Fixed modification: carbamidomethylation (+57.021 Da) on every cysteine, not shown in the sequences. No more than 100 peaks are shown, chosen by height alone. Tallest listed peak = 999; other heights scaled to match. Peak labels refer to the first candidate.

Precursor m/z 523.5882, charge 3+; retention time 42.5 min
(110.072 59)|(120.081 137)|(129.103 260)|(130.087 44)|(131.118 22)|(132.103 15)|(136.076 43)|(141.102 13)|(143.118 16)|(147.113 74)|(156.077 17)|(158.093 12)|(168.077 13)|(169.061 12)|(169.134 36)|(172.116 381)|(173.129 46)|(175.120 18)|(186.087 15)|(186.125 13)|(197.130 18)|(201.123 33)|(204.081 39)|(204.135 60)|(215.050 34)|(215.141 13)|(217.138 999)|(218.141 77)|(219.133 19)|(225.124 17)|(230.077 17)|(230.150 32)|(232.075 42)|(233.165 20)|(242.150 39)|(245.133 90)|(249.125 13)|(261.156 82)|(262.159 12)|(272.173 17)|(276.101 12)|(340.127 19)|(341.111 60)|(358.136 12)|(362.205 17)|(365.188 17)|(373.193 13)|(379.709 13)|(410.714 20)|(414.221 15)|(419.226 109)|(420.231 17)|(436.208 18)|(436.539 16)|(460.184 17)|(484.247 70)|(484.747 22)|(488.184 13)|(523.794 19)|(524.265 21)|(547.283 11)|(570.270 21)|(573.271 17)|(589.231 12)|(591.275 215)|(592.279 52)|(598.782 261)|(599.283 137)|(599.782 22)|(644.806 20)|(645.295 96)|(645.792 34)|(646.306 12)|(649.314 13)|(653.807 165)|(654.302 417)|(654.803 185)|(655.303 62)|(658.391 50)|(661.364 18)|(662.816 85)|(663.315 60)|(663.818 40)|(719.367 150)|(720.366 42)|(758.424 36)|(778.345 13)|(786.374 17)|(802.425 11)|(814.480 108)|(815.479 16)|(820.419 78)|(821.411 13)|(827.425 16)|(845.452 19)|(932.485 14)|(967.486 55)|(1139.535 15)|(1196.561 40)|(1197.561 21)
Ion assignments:
147.113,y1
204.135,y2
261.156,y3
362.205,y4
419.226,y5
591.275,y7
719.367,y8
820.419,y9
410.714,y9^2
967.486,y10
484.247,y10^2
1139.535,y12
570.270,y12^2
1196.561,y13
598.782,y13^2
662.816,y14^2
245.133,b2
373.193,b3
129.103,y1-H2O
130.087,y1-NH3
186.125,y2-H2O
653.807,y14-H2O^2
654.302,y14-NH3^2
217.138,a2
158.093,internal QG-CO
186.087,internal QG
230.077,internal GGD
230.150,internal TK
242.150,internal IQ
249.125,internal FT
358.136,internal QGGD
120.081,imm(F)
218.141,a2+i
262.159,y3+i
420.231,y5+i
484.747,y10^2+i
592.279,y7+i
599.283,y13^2+i
599.782,y13^2+2i
654.803,y14-NH3^2+i
655.303,y14-NH3^2+2i
663.315,y14^2+i
663.818,y14^2+2i
720.366,y8+i
1197.561,y13+i
Candidate peptides:
* MIQGGDFTKGDGTGGK, probability 99%
Error: +8.1 ppm
Explained intensity: 72%
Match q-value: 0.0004
Protein: Peptidyl-prolyl cis-trans isomerase (NEMVEDRAFT_v1g191841, A7SNV5)
Protein's organism: Nematostella vectensis
Measured neutral mass: 1567.743 Da
Peptide ends: one end was not made by the enzyme

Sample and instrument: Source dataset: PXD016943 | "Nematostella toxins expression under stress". Sample from Nematostella vectensis. Experimental condition: material: whole polyps (3 females pooled); strain: North Carolina population; treatment: control (20 °C, normal conditions). The protease here was trypsin. MS2 spectra: HCD, acquired on Q Exactive.